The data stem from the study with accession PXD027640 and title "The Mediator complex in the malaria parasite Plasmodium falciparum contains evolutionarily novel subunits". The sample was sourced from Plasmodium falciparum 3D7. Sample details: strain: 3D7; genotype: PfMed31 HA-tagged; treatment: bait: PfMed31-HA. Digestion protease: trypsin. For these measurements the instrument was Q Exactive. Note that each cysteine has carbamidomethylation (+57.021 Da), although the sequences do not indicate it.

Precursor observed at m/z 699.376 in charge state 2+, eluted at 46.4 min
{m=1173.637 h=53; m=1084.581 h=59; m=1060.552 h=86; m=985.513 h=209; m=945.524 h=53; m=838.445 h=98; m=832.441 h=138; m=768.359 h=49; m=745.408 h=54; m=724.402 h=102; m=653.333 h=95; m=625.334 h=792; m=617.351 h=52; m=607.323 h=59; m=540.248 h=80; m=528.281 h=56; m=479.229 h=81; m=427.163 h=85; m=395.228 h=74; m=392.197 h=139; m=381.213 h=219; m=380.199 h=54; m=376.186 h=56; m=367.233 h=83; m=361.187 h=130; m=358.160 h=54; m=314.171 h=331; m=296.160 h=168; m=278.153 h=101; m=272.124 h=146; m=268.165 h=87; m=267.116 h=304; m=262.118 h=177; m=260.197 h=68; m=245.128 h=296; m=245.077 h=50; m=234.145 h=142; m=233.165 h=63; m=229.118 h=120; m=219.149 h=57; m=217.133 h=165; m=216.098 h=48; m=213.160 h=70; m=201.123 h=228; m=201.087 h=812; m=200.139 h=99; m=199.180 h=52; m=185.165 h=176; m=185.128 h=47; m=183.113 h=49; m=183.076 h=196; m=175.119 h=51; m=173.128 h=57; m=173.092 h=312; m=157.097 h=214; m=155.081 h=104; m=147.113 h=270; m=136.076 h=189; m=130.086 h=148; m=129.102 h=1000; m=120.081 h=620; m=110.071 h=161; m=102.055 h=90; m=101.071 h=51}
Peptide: EALVFNVPFFSK 99%
PTMs: none
Chemical formula: C69H100N14O17
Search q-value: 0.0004
Protein: Uncharacterized protein (PF3D7_1459400, Q8IKN7)
Taxon: Plasmodium falciparum
Precursor neutral mass: 1396.737 Da
Residues whose order the peaks leave open: E1-A2
Ion assignments: 147.113 = y(1) | 234.145 = y(2) | 381.213 = y(3) | 528.281 = y(4) | 625.334 = y(5) | 724.402 = y(6) | 838.445 = y(7) | 985.513 = y(8) | 1084.581 = y(9) | 201.087 = b(2) | 314.171 = b(3) | 129.102 = y(1)-H2O | 130.086 = y(1)-NH3 | 607.323 = y(5)-H2O | 183.076 = b(2)-H2O | 296.160 = b(3)-H2O | 395.228 = b(4)-H2O | 102.055 = a(1) | 173.092 = a(2) | 185.128 = internal-AL | 185.165 = internal-LV-CO | 213.160 = internal-LV | 217.133 = internal-PF-CO | 245.128 = internal-PF | 262.118 = internal-FN | 361.187 = internal-VFN | 392.197 = internal-PFF | 479.229 = internal-PFFS | 120.081 = Imm-F